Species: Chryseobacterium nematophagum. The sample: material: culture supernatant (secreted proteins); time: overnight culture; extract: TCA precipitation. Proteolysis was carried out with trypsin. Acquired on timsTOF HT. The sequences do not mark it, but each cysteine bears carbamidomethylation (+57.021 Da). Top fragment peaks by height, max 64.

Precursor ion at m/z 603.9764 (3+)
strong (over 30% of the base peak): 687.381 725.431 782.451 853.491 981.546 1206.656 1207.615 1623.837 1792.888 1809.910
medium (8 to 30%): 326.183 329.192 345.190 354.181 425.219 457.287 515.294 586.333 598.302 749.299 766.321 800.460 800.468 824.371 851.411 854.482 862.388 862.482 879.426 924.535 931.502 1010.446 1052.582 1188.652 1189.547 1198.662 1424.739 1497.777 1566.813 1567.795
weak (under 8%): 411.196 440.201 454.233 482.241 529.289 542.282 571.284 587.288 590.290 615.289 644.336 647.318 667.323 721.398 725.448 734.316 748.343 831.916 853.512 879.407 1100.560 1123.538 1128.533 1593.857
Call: WGAAHNEIMLTEKGPR
Confidence: confident
Calculated mass: 1808.8992 Da
Intensity explained: 41%
Backbone bonds with an ion: 11 of 15
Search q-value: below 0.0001
Residues the ladder does not order: N6-E7, G14-R16
Identified fragments:
m/z 329.192: y3+
m/z 457.287: y4+
m/z 586.333: y5+
m/z 687.381: y6+
m/z 800.460: y7+
m/z 931.502: y8+
m/z 644.336: y11++
m/z 1424.739: y12+
m/z 1566.813: y14+
m/z 1623.837: y15+
m/z 766.321: b7+
m/z 879.407: b8+
m/z 440.201: b8++
m/z 1010.446: b9+
m/z 1123.538: b10+
m/z 782.451: y7-H2O+
m/z 749.299: b7-NH3+
m/z 862.388: b8-NH3+
m/z 851.411: a8+
m/z 598.302: prec-NH3+++
m/z 1809.910: prec+